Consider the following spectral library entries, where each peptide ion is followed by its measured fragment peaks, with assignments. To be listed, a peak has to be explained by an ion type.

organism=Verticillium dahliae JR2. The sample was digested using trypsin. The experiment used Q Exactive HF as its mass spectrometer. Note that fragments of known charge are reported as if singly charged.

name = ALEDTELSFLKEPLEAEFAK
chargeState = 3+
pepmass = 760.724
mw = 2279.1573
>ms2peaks
157.13: 100 a2
185.13: 38 b2
199.07: 7 DT-H2O internal
201.12: 5 y2-NH3
215.14: 19 LE-CO internal
217.08: 5 DT internal
218.15: 14 y2
231.10: 5 TE internal
242.18: 5 LK internal
243.13: 16 LE internal
245.08: 5 ED internal
340.19: 5 EPL internal
346.12: 14 EDT internal
365.22: 20 y3
565.30: 14 y5
687.34: 4 PLEAEF internal
694.35: 7 y6
754.90: 6 y13++
807.43: 5 y7
904.48: 81 y8
1015.51: 20 y9-H2O
1033.52: 44 y9
1161.61: 34 y10
1274.69: 19 y11
1421.76: 8 y12
1508.79: 16 y13
1621.88: 22 y14
1851.96: 11 y16
1966.99: 45 y17
2078.02: 25 y18-H2O
2096.04: 72 y18
//
Conf.: very high, 99%

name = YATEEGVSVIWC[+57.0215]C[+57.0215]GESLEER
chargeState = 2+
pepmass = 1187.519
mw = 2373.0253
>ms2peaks
175.12: 5 y1
231.10: 5 TE internal
304.16: 6 y2
360.14: 6 TEE internal
447.19: 4 b4-H2O
633.32: 6 y5
732.31: 5 b7-H2O
819.36: 16 b8-H2O
979.42: 6 y8
1139.44: 35 y9
1325.52: 100 y10
1438.61: 95 y11
1537.69: 26 y12
1624.71: 58 y13
1909.82: 7 y16
//
Conf.: very high, 99%

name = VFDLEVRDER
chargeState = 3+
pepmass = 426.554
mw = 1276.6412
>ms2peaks
112.09: 3 immonium R-NH3
120.08: 100 immonium F
158.09: 5 y1-NH3
175.12: 47 y1
201.12: 23 DL-CO internal
219.15: 30 a2
229.12: 5 DL internal
235.11: 3 FD-CO internal
247.14: 3 b2
263.10: 5 FD internal
287.14: 3 y2-NH3
304.16: 98 y2
371.20: 4 VRD internal
419.19: 5 y3
558.26: 3 y4-NH3
657.34: 6 y5-NH3
674.36: 14 y5
786.37: 10 y6-NH3
916.49: 30 y7
1031.51: 26 y8
1178.59: 23 y9
//
Conf.: very high, 99%